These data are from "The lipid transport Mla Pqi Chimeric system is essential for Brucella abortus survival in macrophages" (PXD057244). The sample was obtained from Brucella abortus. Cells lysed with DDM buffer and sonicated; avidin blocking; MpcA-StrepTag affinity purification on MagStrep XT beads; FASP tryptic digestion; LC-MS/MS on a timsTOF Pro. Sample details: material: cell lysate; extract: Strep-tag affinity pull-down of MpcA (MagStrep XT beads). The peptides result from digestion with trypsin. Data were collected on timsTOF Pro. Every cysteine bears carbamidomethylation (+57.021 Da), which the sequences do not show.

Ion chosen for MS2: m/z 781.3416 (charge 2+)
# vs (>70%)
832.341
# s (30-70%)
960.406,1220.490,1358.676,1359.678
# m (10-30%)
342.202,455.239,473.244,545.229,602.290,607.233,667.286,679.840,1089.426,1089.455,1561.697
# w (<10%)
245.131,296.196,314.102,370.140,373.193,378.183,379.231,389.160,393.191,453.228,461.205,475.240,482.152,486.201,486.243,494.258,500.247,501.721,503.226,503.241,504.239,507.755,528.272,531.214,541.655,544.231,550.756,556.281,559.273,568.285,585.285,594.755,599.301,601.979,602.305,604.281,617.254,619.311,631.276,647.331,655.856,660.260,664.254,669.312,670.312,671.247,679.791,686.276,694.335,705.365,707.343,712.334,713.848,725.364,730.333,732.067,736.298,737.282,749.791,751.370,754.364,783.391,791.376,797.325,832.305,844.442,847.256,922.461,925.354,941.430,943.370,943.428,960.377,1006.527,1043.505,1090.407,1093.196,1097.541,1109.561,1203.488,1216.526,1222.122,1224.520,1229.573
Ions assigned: [(607.233, "y5+"), (832.341, "y7+"), (960.406, "y8+"), (1089.455, "y9+"), (545.229, "y9++"), (1220.490, "y10+"), (667.286, "y11++"), (342.202, "b3+"), (473.244, "b4+"), (602.290, "b5+"), (730.333, "b6+"), (943.370, "y8-NH3+"), (455.239, "b4-H2O+"), (712.334, "b6-H2O+"), (486.201, "internal-MEQP")]
Leading candidate: EVLMEQPQDDSDR (prob. 99%)
Mods: none | Molecular formula: C62H100N18O27S | Mass error: -2.5 ppm | Backbone bonds with an ion: 6 of 12 | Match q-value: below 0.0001 | Precursor neutral mass: 1560.669 Da | Order not fixed by the main ion series: E1-V2, P7-Q8, D9-R13